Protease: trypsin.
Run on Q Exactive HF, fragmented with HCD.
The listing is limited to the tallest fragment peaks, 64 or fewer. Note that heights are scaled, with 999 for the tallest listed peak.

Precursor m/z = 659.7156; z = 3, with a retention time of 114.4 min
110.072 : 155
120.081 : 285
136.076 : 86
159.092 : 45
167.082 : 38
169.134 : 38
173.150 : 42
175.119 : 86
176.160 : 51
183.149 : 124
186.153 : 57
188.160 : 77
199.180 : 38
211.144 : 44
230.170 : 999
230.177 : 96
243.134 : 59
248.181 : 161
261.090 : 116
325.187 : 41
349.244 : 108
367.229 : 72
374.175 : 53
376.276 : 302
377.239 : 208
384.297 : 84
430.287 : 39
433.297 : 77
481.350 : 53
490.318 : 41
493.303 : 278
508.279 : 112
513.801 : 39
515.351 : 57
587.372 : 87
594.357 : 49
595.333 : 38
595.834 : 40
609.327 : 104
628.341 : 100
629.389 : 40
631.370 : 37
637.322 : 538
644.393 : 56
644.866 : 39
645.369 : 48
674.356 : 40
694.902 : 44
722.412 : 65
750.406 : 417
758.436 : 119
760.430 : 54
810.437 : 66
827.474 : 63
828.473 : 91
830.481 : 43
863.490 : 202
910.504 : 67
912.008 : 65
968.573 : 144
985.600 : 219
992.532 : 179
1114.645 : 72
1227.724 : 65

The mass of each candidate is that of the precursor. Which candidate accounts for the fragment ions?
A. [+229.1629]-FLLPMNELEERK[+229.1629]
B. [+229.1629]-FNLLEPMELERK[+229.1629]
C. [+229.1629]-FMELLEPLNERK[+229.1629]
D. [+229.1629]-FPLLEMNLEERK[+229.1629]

Option C: [+229.1629]-FMELLEPLNERK[+229.1629]. How many b and y ions does each candidate match? 3 for A, 2 for B, 11 for C and 3 for D.

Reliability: confident, 99%
Interpreted peaks: {"immonium F": 120.081, "int PL-CO": 183.149, "int PL": 211.144, "tag ion": 230.170, "int EL": 243.134, "int ME": 261.090, "int PLN": 325.187, "a1": 349.244, "int MEL": 374.175, "y1": 376.276, "b1": 377.239, "y6²⁺": 493.303, "b2": 508.279, "y2-NH3": 515.351, "a3": 609.327, "b3": 637.322, "y3-NH3": 644.393, "a4": 722.412, "b4": 750.406, "y4-NH3": 758.436, "b5": 863.490, "y6-NH3": 968.573, "y6": 985.600, "b6": 992.532, "y7": 1114.645, "y8": 1227.724}